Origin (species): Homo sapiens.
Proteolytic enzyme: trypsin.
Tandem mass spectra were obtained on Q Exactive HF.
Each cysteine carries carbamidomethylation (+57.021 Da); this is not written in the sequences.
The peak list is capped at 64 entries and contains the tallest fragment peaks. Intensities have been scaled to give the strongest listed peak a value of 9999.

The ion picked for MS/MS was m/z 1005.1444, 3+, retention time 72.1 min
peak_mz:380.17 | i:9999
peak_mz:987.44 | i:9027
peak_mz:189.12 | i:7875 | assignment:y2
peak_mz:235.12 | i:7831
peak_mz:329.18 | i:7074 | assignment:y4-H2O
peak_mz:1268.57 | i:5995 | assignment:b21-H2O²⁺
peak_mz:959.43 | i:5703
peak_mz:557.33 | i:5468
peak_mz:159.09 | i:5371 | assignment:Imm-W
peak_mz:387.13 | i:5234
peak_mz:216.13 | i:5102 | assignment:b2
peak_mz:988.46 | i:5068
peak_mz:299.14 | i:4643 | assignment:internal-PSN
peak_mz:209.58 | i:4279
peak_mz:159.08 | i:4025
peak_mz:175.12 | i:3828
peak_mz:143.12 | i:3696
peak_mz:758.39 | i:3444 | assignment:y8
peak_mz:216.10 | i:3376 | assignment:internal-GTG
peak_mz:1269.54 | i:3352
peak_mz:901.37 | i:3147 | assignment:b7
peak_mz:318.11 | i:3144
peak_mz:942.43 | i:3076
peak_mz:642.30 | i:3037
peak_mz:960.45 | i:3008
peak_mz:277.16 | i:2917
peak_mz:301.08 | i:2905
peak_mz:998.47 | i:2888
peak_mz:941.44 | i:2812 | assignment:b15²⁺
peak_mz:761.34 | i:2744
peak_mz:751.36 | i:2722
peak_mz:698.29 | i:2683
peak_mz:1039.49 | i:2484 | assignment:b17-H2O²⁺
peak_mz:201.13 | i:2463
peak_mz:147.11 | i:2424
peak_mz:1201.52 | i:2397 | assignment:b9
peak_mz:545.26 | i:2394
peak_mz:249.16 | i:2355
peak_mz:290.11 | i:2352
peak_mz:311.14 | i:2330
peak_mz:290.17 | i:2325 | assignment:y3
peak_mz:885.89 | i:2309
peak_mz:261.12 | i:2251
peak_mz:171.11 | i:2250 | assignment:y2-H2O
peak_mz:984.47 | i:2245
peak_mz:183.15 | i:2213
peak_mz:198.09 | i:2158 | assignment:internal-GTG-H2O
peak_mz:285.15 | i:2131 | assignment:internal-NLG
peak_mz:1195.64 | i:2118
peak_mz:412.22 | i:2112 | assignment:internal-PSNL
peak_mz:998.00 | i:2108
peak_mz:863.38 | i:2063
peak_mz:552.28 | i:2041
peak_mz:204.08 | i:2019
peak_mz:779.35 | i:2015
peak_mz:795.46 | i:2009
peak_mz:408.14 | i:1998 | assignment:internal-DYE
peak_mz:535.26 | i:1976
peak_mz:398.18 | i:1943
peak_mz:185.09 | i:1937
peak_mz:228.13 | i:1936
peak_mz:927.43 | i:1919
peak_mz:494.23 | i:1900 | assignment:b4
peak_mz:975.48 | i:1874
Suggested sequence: SKDYEFMWNPHLGYILTCPSNLGTGL (90%)
Theoretical neutral mass: 3012.4150 Da; Intensity explained: 32%; Bond coverage: 8 of 25; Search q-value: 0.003; Source protein: Creatine kinase B-type (CKB, P12277); Taxon: Homo sapiens; Observed mass: 3012.411 Da; Termini: one end was not made by the enzyme; Residues the ladder does not order: S1-K2, D3-Y4, E5-M7, W8-N9, P10-I15, L16-C18, P19-G23, G25-L26